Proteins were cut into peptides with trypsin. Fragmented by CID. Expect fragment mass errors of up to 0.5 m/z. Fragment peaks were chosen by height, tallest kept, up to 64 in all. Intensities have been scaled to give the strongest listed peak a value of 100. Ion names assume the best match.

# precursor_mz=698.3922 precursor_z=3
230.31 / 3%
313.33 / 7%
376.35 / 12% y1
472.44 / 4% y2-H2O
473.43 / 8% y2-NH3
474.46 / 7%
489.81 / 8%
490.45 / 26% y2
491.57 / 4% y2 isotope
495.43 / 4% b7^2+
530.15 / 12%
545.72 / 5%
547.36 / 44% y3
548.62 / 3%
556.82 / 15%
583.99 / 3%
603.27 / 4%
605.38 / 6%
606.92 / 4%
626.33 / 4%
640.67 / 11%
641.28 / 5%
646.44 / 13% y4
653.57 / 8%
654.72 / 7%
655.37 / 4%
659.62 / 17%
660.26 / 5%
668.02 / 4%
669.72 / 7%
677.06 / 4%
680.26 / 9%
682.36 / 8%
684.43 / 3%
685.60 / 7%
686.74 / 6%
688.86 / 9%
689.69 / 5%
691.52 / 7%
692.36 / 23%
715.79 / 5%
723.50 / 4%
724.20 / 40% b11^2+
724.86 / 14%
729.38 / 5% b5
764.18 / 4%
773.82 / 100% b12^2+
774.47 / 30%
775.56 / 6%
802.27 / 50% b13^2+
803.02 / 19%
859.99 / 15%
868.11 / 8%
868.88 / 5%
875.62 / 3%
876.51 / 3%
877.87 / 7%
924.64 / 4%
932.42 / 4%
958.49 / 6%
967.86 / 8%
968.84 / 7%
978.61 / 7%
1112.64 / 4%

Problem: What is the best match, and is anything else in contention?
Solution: (tmt)-MLPSAFLTDLEVGNK(tmt)
Chance of being right: 99%

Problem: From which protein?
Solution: Zgc:153738 (IQCA1, A0A671YWD1), residues 362 to 376.

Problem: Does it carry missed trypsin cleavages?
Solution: None.